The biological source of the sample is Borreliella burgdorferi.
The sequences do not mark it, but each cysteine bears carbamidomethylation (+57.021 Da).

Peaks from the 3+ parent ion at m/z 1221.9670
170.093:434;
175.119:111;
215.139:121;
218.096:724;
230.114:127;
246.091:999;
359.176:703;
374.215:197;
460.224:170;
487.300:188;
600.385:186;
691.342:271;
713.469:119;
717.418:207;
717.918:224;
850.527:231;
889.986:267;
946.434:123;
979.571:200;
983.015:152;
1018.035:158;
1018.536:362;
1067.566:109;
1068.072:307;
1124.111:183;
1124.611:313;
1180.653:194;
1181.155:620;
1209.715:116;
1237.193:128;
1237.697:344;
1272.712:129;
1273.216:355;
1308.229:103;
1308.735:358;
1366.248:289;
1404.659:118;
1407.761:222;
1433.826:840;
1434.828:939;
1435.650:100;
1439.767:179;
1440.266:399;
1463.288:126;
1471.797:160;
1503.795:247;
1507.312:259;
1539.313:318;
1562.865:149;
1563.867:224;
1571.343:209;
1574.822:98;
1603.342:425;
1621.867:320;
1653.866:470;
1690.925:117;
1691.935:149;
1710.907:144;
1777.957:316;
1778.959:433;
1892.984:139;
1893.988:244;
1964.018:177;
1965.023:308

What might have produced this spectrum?
NMITGAAQM(+15.99)DAAILLVAADSGAEPQTKEHLLLAQR
Assignment confidence: 0.99

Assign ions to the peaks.
- 246.09: b2
- 1434.83: y12 M+1
- 1433.83: y12
- 218.10: a2
- 359.18: b3
- 1778.96: y16 M+1
- 1018.54: y19++ M+1
- 1273.22: y24++ M+1
- 1237.70: y23++ M+1
- 1777.96: y16
- 1124.61: y21++ M+1
- 1965.02: y18 M+1
- 1893.99: y17 M+1
- 850.53: y7
- 1563.87: y13 M+1
- 717.92: y12++ M+1
- 717.42: y12++
- 979.57: y8
- 374.22: y3
- 1180.65: y22++
- 487.30: y4
- 600.39: y5
- 1124.11: y21++
- 1964.02: y18
- 460.22: b4
- 1018.04: y19++
- 1562.87: y13
- 1691.94: y15 M+1
- 1892.98: y17
- 1272.71: y24++
- 1237.19: y23++
- 230.11: int TGA
- 713.47: y6
- 1690.93: y15
- 175.12: y1
- 1067.57: y20++
- 1308.23: y25++